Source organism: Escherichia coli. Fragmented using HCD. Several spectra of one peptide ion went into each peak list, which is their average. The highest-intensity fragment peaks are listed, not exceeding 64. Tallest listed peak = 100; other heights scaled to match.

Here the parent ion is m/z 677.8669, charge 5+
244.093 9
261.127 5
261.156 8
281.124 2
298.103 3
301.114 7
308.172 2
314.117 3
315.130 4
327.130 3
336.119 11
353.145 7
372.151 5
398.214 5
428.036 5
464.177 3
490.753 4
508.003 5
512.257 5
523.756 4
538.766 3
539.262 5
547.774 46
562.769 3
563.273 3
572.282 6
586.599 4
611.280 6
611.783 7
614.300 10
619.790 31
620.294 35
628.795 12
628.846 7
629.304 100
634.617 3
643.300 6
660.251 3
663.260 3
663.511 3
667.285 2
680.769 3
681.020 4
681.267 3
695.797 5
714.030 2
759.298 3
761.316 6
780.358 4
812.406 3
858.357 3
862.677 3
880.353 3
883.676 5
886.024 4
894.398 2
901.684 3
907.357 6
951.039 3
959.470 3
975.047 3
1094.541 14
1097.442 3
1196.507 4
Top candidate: YGDQAM(ox)AGMDHSQMMGHMGHGNMNHMNHGGK (prob. 35%); alternatively YGDQAMAGMDHSQMM(ox)GHMGHGNMNHMNHGGK (prob. 20%); alternatively YGDQAMAGMDHSQM(ox)MGHMGHGNMNHMNHGGK (prob. 20%); alternatively YGDQAMAGM(ox)DHSQMMGHMGHGNMNHMNHGGK (prob. 15%)
Too few site-determining ions to place the modification firmly.
From protein: Multicopper oxidase CueO (cueO, P36649) | Organism: Escherichia coli
Matched peaks (best match): 261.156 -> y3 | 398.214 -> y4 | 512.257 -> y5 | 643.300 -> y6 | 780.358 -> y7 | 894.398 -> y8 | 1196.507 -> y11 | 667.285 -> y12^2+ | 695.797 -> y13^2+ | 761.316 -> y14^2+ | 858.357 -> y16^2+ | 951.039 -> y26^3+ | 336.119 -> b3 | 464.177 -> b4